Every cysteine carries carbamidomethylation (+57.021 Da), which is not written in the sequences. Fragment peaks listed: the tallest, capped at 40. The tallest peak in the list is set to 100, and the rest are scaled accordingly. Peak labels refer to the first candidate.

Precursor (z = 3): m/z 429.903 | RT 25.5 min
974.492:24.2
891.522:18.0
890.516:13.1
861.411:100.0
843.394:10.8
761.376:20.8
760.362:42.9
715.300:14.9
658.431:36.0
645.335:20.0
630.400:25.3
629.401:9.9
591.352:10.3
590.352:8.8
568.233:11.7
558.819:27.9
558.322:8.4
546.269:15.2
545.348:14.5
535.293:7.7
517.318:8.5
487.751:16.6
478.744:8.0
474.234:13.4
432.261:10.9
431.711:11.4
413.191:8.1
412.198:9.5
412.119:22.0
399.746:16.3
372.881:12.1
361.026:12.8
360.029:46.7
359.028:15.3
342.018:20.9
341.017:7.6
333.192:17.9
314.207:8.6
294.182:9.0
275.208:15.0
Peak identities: 294.182 = y2; 546.269 = y4; 645.335 = y5; 760.362 = y6; 861.411 = y7; 974.492 = y8; 487.751 = y8++; 314.207 = b3; 843.394 = y7-H2O; 478.744 = y8-H2O++; 535.293 = y9-H2O++
Candidate: SLILTDVDHFK (prob. 50%); or SIILTDVDHFK (prob. 50%)

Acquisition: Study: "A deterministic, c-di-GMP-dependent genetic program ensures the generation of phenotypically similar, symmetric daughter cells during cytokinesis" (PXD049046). Material from Myxococcus xanthus was analysed. Cells with biotin 100 µM and cephalexin 35 µg/ml for 4 h; RIPA lysis, streptavidin bead enrichment, on-bead trypsin digest, C18 desalting; nanoLC C18 40 min gradient, Orbitrap Exploris 480, data-dependent acquisition. Conditions of this sample: material: cells; treatment: biotin 100 µM and cephalexin 35 µg/ml; time: 4 h; medium: 1% CTT liquid medium; extract: streptavidin enrichment of biotinylated proteins, on-bead tryptic digest. The digestion used trypsin. Fragmentation by HCD; spectra measured on Orbitrap Exploris 480.